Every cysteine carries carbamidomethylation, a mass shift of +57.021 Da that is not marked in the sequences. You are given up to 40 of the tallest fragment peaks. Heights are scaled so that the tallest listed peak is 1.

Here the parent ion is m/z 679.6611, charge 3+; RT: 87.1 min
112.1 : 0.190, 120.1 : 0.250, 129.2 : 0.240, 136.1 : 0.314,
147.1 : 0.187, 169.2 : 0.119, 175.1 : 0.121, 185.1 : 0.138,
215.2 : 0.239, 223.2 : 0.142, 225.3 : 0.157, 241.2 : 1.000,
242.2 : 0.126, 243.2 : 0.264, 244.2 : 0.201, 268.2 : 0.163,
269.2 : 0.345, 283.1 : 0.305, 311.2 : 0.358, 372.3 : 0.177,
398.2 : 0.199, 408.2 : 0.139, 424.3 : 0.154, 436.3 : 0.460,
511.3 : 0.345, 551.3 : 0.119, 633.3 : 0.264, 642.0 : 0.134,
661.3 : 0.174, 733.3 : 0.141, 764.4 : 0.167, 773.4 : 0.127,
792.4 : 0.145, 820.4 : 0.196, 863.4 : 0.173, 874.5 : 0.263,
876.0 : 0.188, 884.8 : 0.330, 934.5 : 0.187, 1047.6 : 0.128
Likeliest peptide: (+26)-EIELEDKFENMGAQMVK
Posterior probability: 0.40
Observed mass: 2035.961 Da
Matched peaks:
| m/z | ion |
|---|---|
| 241.2 | a2 |
| 269.2 | b2 |
| 511.3 | b4 |
| 884.8 | y15++ |
| 633.3 | y6 |
| 120.1 | immonium F |
| 129.2 | y1-H2O |
| 398.2 | b3 |
| 820.4 | y14++ |
| 876.0 | y15-H2O++ |
| 147.1 | y1 |
| 764.4 | y7 |
| 642.0 | y11++ |

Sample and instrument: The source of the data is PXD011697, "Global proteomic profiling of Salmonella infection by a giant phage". The sample originates from Salmonella phage SPN3US. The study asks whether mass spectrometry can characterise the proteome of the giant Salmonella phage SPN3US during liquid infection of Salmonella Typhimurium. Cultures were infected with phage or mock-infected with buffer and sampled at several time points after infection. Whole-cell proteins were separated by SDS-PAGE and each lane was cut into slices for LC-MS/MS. The sample: material: cells; medium: M9CA medium with glucose. enzyme=trypsin. Acquisition instrument: Orbitrap Fusion Lumos. The fragment scans are low resolution (about ±0.5 m/z).